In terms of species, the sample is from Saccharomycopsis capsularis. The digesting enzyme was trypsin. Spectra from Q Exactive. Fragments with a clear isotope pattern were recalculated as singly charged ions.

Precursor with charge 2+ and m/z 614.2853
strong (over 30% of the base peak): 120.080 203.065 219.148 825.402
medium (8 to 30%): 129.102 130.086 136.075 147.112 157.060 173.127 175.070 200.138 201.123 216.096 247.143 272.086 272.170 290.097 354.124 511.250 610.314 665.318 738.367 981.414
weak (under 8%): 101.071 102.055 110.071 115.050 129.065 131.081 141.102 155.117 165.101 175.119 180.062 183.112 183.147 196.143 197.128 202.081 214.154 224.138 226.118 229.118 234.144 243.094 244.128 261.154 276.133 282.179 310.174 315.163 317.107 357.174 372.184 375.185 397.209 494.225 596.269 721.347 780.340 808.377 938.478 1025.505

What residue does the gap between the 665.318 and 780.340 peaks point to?
That is a gap of 115.022, so it matches aspartate (D) (residue mass 115.027).

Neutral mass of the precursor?
Mass (neutral) 1226.556 Da, computed as (m/z − 1.00728) × 2.

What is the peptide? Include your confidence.
FVSNDFQENK
ID confidence: confident, 99%
Not ruled out: none

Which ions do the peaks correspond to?
147.112	y1
261.154	y2
665.318	y5
780.340	y6
981.414	y8
247.143	b2
129.102	y1-H2O
130.086	y1-NH3
244.128	y2-NH3
372.184	y3-H2O
219.148	a2
317.107	int. SND
101.071	immonium Q
102.055	immonium E
120.080	immonium F

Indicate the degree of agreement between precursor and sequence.
Theory gives m/z 614.2857; the error is then -0.6 ppm.